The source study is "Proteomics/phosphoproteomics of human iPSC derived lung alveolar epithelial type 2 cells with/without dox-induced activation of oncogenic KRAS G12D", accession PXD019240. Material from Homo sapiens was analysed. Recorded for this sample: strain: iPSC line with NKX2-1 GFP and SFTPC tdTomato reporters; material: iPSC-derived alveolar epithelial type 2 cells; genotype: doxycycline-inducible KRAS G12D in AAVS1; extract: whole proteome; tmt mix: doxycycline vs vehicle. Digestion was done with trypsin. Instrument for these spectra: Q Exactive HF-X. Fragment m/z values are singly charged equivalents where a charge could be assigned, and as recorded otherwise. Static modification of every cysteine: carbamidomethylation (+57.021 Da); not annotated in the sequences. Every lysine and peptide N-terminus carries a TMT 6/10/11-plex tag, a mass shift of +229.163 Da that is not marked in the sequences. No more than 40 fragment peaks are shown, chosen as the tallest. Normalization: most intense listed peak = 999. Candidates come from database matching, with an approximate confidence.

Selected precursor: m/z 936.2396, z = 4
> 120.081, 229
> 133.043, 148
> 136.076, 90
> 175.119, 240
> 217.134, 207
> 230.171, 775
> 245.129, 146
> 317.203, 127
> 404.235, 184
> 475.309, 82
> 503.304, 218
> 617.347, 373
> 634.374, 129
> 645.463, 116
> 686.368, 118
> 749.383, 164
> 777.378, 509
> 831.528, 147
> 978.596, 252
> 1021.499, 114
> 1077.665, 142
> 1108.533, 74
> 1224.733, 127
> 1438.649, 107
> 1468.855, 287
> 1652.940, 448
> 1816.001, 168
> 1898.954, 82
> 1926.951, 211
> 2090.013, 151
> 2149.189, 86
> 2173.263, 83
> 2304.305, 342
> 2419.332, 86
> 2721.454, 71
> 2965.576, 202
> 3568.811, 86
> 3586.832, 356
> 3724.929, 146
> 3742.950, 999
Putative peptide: SSVNCPFSSQDMKYPSPFFVFGEKIR, 0.99
Mods: only the fixed ones
Precursor error: -0.3 ppm
Intensity explained: 78%
Bonds covered: 19 of 25
Protein match: ATP-dependent RNA helicase A (DHX9, Q08211)
Position in protein: 1025-1050
Species: Homo sapiens
Precursor neutral mass: 3740.929 Da
Residues the ladder does not order: P6-F7, S9-Q10, P15-S16, P17-F18, G22-E23, K24-I25
Labelled peaks:
> 120.081, 229 imm(F)
> 133.043, 148 imm(C(cam))
> 136.076, 90 imm(Y)
> 175.119, 240 y1
> 217.134, 207 internal-PF-CO
> 230.171, 775 whole tag
> 245.129, 146 internal-PF
> 317.203, 127 b1
> 404.235, 184 b2
> 475.309, 82 a3
> 503.304, 218 b3
> 617.347, 373 b4
> 634.374, 129 unknown
> 645.463, 116 y3
> 686.368, 118 unknown
> 749.383, 164 a5
> 777.378, 509 b5
> 831.528, 147 y5
> 978.596, 252 y6
> 1021.499, 114 b7
> 1077.665, 142 y7
> 1108.533, 74 b8
> 1224.733, 127 y8
> 1438.649, 107 b11
> 1468.855, 287 y10
> 1652.940, 448 y12
> 1816.001, 168 y13
> 1898.954, 82 a13
> 1926.951, 211 b13
> 2090.013, 151 b14
> 2149.189, 86 unknown
> 2173.263, 83 y14
> 2304.305, 342 y15
> 2419.332, 86 y16
> 2721.454, 71 y19
> 2965.576, 202 y21
> 3568.811, 86 unknown
> 3586.832, 356 unknown
> 3724.929, 146 unknown
> 3742.950, 999 unknown